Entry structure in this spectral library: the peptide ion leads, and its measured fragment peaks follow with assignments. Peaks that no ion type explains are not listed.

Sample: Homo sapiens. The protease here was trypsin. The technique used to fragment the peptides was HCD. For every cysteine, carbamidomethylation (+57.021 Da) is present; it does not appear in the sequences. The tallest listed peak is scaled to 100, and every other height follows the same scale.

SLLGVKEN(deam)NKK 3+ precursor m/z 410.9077
129.10; 64 y1-H2O
130.09; 17 y1-NH3
147.11; 25 y1
171.11; 6 internal LG
173.13; 100 a2
201.12; 24 b2
275.21; 4 y2
389.25; 6 y3
504.28; 9 y4
615.31; 7 y5-H2O
633.32; 10 y5
761.42; 10 y6
917.51; 3 y8
Confidence in the match: good, 95%

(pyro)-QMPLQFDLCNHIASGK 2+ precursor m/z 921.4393
129.10; 9 y1-H2O
147.11; 8 y1
183.15; 20 internal PL-CO
204.13; 12 y2
211.14; 12 internal PL
291.17; 48 y3
339.20; 100 internal PLQ
340.13; 50 b3
362.20; 49 y4
425.22; 16 a4
453.22; 13 b4
475.29; 10 y5
999.51; 18 y9
1114.54; 40 y10
1261.61; 72 y11
Confidence in the match: firm, 99%